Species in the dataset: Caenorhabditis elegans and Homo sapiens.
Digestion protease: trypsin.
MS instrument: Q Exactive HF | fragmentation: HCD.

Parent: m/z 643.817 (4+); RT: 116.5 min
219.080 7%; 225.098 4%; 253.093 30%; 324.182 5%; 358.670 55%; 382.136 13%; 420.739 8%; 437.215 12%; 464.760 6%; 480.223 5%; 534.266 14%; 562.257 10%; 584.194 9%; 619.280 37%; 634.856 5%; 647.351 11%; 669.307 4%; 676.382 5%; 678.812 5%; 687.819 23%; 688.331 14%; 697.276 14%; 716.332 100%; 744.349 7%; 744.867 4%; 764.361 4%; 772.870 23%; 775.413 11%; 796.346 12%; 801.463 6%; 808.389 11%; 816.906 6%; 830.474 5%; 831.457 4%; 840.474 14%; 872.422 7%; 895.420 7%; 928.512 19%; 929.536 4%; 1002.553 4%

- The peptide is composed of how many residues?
  Length: 24 residues.

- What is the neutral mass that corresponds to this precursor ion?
  The expression (m/z − 1.00728) × 4 evaluates to 2571.239 Da.

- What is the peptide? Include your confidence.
  DHESDLVVLNHDIGAQLPGGNSER (prob. 99%)

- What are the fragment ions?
  225.098 is a2; 253.093 is b2; 358.670 is y7++; 382.136 is b3; 480.223 is internal-LNHD; 534.266 is y11-H2O++; 562.257 is y5; 584.194 is b5; 619.280 is y6; 678.812 is b12-H2O++; 687.819 is b12++; 697.276 is b6; 716.332 is y7; 764.361 is b14-NH3++; 772.870 is b14++; 796.346 is b7; 808.389 is b15++; 872.422 is b16++; 895.420 is b8

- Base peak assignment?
  The signal at m/z 716.332 corresponds to y7, namely the last 7 residues (PGGNSER), charge 1+.